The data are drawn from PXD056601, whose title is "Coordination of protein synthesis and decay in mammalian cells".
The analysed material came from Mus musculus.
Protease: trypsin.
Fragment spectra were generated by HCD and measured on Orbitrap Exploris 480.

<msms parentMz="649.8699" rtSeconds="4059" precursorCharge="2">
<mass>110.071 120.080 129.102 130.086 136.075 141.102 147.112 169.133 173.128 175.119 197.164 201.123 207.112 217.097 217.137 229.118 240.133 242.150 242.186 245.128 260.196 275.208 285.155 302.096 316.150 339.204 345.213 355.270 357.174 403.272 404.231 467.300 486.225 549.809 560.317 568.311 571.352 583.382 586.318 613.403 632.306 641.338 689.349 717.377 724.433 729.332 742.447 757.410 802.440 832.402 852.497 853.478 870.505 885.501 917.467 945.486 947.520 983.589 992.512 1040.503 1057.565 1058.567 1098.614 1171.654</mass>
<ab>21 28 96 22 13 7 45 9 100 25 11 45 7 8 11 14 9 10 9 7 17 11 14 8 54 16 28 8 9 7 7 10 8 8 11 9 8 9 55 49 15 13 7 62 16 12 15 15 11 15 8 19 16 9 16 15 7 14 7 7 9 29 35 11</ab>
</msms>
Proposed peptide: SIDLQEPLQKK - 99%
Monoisotopic mass: 1297.7242 Da
Explained intensity: 47%
Bonds covered: 7 of 10
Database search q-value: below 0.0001
Protein: Bifunctional UDP-N-acetylglucosamine 2-epimerase/N-acetylmannosamine kinase (Gne, Q91WG8)
Protein positions: 376-386
Organism: Mus musculus
Peaks accounted for:
129.10 → y1-H2O
130.09 → y1-NH3
147.11 → y1
173.13 → a2
201.12 → b2
275.21 → y2
316.15 → b3
339.20 → PLQ internal
467.30 → PLQK internal
549.81 → y9(2+)
613.40 → y5
724.43 → y6-H2O
742.45 → y6
852.50 → y7-H2O
853.48 → y7-NH3
870.51 → y7
983.59 → y8
1098.61 → y9
Likely interfering peptide: KLLLDPSSTPTK, charge 2, m/z 650.38; its peaks: b2 242.19, y3 345.21, b3 355.27, b5 583.38, y7 717.38, y8 832.40, y9 945.49, y10 1058.57, y11 1171.65